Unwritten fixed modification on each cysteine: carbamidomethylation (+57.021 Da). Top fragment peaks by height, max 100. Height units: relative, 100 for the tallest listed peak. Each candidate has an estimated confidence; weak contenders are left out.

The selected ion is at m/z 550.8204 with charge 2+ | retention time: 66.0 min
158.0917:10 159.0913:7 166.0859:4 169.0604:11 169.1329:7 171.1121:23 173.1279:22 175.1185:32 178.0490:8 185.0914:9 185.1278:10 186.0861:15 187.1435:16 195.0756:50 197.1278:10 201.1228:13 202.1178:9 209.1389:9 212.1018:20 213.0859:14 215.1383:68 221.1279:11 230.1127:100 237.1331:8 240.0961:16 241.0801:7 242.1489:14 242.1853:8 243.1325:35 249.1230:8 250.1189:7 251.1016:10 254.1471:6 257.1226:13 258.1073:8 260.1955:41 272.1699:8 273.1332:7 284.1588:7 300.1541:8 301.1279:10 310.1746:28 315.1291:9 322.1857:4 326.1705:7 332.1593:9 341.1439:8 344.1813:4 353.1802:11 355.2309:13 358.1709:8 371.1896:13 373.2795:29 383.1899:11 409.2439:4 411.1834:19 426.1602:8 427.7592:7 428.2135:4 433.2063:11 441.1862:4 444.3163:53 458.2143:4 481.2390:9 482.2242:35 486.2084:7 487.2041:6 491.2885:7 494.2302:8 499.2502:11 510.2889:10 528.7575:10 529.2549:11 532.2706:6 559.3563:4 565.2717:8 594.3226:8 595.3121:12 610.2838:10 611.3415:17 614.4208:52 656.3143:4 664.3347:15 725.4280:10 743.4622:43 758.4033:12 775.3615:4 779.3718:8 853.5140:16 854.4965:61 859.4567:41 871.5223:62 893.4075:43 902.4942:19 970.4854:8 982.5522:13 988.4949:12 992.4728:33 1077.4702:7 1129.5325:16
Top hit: TQQEGIALLK
Estimated probability: 99%
Formula: C48H85N13O16 | Monoisotopic mass: 1099.6237 Da | Error: +2.3 ppm | Matched intensity: 37% | Cleavages seen: 6 of 9 | Order not fixed by the main ion series: T1-Q2, G5-I6, L9-K10
Explained peaks:
b2 230.1127
y8 871.5223
y8-NH3 854.4965
y4 444.3163
y6 614.4208
y7 743.4622
y2 260.1955
y3 373.2795
b2-H2O 212.1018
y8-H2O 853.5140
int GIA 242.1489
b2-NH3 213.0859
y9-NH3 982.5522
int GIAL 355.2309
int EGIA 371.1896
int QEG 315.1291
a2 202.1178
b3-NH3 341.1439
y2-H2O 242.1853
b3 358.1709
int EGI 300.1541
y9-H2O²⁺ 491.2885
int QEGI 428.2135

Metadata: The enzyme used for digestion was trypsin. Acquisition was done on Q Exactive.